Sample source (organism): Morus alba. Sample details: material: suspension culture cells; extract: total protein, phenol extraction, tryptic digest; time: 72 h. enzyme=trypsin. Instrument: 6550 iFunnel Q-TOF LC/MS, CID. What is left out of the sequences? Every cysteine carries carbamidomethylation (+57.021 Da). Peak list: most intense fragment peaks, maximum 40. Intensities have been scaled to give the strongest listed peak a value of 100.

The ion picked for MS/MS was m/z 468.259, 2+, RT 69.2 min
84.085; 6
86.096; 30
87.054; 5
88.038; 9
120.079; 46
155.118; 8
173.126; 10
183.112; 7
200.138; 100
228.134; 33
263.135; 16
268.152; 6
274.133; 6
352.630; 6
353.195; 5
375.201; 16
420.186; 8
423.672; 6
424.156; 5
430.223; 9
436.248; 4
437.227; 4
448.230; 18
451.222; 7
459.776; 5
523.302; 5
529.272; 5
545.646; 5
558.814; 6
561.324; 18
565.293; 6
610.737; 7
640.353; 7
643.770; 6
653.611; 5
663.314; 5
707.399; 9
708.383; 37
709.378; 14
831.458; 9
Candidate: NLFLSWR, 80%; else other, 20%
Measured neutral mass: 934.503 Da
Fragment assignments: a2 (200.138) | immonium F (120.079) | y5 (708.383) | b2 (228.134) | immonium L/I (86.096) | y3 (448.230) | b3 (375.201) | y3-18 (430.223) | a1 (87.054)